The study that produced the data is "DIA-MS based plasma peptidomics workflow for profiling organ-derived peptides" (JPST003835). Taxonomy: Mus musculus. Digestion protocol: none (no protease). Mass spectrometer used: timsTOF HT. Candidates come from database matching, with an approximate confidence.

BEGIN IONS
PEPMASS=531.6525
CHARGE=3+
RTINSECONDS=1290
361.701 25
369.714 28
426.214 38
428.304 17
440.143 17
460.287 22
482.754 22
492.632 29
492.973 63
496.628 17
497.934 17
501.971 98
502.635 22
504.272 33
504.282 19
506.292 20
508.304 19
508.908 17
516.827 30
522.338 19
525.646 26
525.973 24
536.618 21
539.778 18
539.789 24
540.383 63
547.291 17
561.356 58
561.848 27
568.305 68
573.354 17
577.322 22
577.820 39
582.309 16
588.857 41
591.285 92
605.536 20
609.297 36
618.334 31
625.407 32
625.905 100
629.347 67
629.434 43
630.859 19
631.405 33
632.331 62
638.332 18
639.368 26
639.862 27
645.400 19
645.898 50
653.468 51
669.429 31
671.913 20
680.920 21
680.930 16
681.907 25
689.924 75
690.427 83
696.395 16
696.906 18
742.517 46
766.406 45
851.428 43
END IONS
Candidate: DVEKHLELGKKLLA
Estimated confidence: high
Other possibilities: n/a
PTMs: none
Precursor mass error: +3.7 ppm
Matched intensity: 33%
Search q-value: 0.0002
Source protein: DnaJ homolog subfamily C member 3 (Dnajc3, Q91YW3)
Position in protein: 36-49
Taxon: Mus musculus
Marked peaks:
361.701: b_6^2
426.214: b_7^2
460.287: y_12^3
482.754: b_8^2
525.646: precursor-18^3
525.973: precursor-17^3
561.356: y_10^2
591.285: b_5-18
609.297: b_5
625.407: y_11^2
629.434: y_6
630.859: b_11-17^2
639.368: b_11^2
680.920: y_12-18^2
689.924: y_12^2
690.427: y_12^2 iso1
742.517: y_7
851.428: b_7